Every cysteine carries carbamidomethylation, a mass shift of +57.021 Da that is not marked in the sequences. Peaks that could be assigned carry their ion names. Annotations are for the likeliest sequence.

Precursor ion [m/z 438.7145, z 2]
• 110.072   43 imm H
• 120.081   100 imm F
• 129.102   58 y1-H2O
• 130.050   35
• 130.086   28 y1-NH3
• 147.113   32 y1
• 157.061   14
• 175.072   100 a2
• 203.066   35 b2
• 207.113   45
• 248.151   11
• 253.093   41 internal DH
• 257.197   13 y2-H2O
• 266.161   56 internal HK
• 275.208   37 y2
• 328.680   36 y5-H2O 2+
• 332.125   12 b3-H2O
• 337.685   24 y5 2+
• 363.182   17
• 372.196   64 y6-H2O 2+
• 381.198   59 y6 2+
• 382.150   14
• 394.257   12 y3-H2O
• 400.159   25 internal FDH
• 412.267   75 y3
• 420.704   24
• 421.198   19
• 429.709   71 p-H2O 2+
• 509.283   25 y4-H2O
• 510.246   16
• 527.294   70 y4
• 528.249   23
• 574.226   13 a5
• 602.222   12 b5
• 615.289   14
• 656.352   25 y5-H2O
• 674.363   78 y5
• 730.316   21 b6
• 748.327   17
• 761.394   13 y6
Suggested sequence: DSFDHKK - 99%
Chemical formula: C38H57N11O13
Intensity explained: 83%
Backbone bonds with an ion: 6 of 6
Protein's organism: Homo sapiens
Observed mass: 875.414 Da
Residues the ladder does not order: none

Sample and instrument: Species: Homo sapiens. Fragmentation = HCD.